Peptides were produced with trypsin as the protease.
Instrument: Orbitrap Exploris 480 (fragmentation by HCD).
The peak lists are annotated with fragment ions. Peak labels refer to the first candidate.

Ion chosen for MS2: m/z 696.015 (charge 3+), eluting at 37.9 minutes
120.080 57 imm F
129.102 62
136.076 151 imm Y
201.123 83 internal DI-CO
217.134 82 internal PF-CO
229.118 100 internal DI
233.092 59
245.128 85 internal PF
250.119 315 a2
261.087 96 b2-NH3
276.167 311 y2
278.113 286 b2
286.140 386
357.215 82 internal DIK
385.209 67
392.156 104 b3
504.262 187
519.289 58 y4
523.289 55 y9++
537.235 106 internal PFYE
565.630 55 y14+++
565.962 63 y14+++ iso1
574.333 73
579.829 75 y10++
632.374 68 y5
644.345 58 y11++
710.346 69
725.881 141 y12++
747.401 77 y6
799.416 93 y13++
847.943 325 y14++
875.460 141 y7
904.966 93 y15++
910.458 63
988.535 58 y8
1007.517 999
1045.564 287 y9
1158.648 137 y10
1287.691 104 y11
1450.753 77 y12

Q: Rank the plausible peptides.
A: NYNPFYELGIQDIKDTR
Posterior probability: 0.99